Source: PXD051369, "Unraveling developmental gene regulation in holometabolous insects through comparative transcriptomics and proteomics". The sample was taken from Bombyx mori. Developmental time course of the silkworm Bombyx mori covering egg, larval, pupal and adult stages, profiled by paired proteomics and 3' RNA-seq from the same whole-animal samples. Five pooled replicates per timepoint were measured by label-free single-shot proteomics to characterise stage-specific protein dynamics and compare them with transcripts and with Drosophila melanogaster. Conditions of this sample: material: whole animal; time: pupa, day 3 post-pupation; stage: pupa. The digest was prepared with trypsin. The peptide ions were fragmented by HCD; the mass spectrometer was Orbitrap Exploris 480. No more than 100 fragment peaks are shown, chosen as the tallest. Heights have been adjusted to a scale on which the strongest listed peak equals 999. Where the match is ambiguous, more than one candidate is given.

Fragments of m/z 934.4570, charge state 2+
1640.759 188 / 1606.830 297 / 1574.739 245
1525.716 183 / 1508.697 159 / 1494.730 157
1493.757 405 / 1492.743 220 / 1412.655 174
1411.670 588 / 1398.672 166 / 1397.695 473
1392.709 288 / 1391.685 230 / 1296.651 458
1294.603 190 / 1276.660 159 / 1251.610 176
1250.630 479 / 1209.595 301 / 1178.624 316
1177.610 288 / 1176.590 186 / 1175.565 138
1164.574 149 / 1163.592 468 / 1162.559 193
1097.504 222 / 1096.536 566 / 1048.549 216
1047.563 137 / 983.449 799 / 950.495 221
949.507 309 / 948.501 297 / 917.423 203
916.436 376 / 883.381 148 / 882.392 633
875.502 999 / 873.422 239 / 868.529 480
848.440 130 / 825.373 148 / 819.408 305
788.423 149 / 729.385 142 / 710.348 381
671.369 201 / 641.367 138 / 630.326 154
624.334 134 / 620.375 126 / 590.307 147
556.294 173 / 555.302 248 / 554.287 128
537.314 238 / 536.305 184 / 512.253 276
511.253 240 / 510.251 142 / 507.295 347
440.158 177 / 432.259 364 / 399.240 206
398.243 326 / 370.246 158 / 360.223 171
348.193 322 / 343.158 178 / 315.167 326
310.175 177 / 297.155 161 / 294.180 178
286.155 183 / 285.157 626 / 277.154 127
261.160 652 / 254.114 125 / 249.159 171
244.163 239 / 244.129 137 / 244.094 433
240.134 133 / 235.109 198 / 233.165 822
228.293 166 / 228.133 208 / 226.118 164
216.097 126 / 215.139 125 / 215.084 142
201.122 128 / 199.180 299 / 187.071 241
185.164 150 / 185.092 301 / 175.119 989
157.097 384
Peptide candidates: {"GEGVQFSC[Carbamidomethyl]QPGTIFNVK": "95%"}
Mods: carbamidomethylation on C8
Molecular formula: C82H126N22O26S
Intensity explained: 18%
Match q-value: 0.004
Precursor neutral mass: 1866.899 Da
Cleavage: one end was not made by the enzyme
Residues whose order the peaks leave open: G1-E2, C8-Q9, P10-T12, N15-K17
Peak annotations:
mz,ion
360.223,y3
507.295,y4
620.375,y5
875.502,y8
1163.592,y10
1250.630,y11
1397.695,y12
187.071,b2
244.094,b3
343.158,b4
1508.697,b14
1606.830,y14-H2O
216.097,a3
315.167,a4